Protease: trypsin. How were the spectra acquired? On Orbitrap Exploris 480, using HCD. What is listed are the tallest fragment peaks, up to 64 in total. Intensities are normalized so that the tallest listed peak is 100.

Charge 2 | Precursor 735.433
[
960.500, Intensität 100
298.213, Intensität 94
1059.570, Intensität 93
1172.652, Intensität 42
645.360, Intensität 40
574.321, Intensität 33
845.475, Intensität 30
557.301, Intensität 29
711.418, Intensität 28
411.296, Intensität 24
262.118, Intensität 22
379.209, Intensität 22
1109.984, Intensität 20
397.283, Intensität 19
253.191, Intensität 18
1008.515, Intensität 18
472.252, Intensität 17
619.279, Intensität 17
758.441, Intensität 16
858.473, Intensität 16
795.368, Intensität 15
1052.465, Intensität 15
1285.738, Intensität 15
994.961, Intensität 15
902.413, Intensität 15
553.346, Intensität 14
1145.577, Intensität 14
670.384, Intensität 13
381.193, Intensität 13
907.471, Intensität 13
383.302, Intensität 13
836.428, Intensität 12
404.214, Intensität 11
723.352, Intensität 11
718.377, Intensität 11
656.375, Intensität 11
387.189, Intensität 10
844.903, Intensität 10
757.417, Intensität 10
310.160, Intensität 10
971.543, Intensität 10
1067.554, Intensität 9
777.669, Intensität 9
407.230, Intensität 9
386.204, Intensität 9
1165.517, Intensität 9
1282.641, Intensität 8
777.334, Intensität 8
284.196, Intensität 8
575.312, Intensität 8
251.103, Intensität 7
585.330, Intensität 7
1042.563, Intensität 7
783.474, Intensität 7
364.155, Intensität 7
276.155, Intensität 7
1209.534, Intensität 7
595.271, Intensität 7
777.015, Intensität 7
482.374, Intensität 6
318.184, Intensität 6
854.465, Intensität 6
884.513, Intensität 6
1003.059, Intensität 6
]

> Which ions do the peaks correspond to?
ion	m/z
y2	276.155
y3	404.214
y5	574.321
y6	645.360
y7	758.441
y8	845.475
y9	960.500
y10	1059.570
y11	1172.652
y12	1285.738
b3	298.213
b4	411.296
y3-18	386.204
y3-17	387.189
y13-17^2+	670.384
a4	383.302
int. ALLV	397.283

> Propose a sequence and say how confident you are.
LALLVDSIAGLQEK 99%
Apparently also in the isolation window: GFGFIAQDDGGADVFC[Carbamidomethyl]HHTAIQTDGFR, charge 4, m/z 735.58; its peaks: b3 262.118, y3 379.209, y7 836.428, y9 1008.515, y10 1145.577